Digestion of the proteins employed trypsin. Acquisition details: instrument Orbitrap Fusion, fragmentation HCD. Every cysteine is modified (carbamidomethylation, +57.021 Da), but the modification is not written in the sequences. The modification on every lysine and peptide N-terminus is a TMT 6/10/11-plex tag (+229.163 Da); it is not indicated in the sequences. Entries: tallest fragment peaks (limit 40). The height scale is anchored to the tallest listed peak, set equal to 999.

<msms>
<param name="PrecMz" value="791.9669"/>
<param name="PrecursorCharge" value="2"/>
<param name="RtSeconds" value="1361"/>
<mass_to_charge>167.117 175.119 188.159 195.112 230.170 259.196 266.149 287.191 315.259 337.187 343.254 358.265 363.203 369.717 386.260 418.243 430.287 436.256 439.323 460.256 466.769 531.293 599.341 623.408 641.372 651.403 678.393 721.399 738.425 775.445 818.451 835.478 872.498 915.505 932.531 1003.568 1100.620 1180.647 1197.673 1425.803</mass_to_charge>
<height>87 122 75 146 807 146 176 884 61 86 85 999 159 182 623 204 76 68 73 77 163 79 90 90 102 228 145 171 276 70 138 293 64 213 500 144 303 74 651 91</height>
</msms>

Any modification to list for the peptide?
Modifications to report: none.

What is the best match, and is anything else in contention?
GVPPAPPPPAAVQR (secure, 99%)

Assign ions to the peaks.
y1	175.12
y6	641.37
y7	738.43
y7(2+)	369.72
y8	835.48
y8(2+)	418.24
y9	932.53
y9(2+)	466.77
y10	1003.57
y11	1100.62
y12	1197.67
y12(2+)	599.34
b1	287.19
b2	386.26
b5	651.40
y7-NH3	721.40
y8-NH3	818.45
y9-NH3	915.51
y12-NH3	1180.65
a1	259.20
a2	358.27
a5	623.41
internal PP-CO	167.12
internal PP	195.11
internal PPA	266.15
internal PPAA	337.19
internal PPAP	363.20
internal PPAAV	436.26
internal PPAPP	460.26
internal PPPPAA	531.29
whole tag	230.17

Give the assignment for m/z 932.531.
Ion: y9. m/z: 932.531. Corresponds to the last 9 residues (PPPPAAVQR), charge 1+.